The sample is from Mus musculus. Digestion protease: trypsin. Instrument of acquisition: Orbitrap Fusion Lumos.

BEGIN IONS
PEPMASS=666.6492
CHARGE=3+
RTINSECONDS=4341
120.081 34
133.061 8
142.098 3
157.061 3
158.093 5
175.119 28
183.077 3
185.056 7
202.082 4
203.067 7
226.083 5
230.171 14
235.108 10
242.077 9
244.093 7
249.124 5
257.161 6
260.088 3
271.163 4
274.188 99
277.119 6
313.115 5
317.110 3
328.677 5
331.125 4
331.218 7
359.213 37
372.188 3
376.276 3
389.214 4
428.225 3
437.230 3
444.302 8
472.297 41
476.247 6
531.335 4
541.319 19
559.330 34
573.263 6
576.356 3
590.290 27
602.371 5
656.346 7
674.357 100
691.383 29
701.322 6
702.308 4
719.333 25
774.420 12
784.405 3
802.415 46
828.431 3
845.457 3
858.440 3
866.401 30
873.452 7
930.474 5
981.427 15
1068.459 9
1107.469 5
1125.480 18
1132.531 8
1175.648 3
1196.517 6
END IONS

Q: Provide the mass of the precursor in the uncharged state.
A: Neutral mass = 3 × (m/z − 1.00728) = 1996.926 Da.

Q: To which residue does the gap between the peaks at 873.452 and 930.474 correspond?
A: Measured gap 57.022 versus residue mass 57.021: a match to glycine (G).

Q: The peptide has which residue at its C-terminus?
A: The residue is arginine (R).

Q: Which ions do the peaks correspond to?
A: 175.119 -> y1 | 274.188 -> y2 | 389.214 -> y3 | 476.247 -> y4 | 590.290 -> y5 | 719.333 -> y6 | 866.401 -> y7 | 981.427 -> y8 | 1068.459 -> y9 | 1125.480 -> y10 | 1196.517 -> y11 | 359.213 -> b1 | 472.297 -> b2 | 559.330 -> b3 | 674.357 -> b4 | 802.415 -> b5 | 873.452 -> b6 | 930.474 -> b7 | 1132.531 -> b9 | 158.093 -> y1-NH3 | 257.161 -> y2-NH3 | 372.188 -> y3-NH3 | 573.263 -> y5-NH3 | 701.322 -> y6-H2O | 702.308 -> y6-NH3 | 1107.469 -> y10-H2O | 541.319 -> b3-H2O | 656.346 -> b4-H2O | 784.405 -> b5-H2O | 331.218 -> a1 | 444.302 -> a2 | 531.335 -> a3 | 774.420 -> a5 | 845.457 -> a6 | 185.056 -> int. SD-H2O | 202.082 -> int. NS | 203.067 -> int. SD | 242.077 -> int. GSD-H2O | 244.093 -> int. DQ | 249.124 -> int. FE-CO | 260.088 -> int. GSD | 277.119 -> int. FE | 313.115 -> int. SDQ-H2O | 317.110 -> int. NSD | 331.125 -> int. SDQ | 120.081 -> imm F | 230.171 -> tag ion

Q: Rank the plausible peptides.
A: (+229.16)-ELSDQAGSDFENSDVR - 0.99

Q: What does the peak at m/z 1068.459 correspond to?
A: Peak m/z 1068.459 -> y9: the last 9 residues (SDFENSDVR), charge 1+.

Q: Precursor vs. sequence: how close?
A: Theory gives m/z 666.6465; the error is then +4.0 ppm.

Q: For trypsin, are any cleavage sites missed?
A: There are none.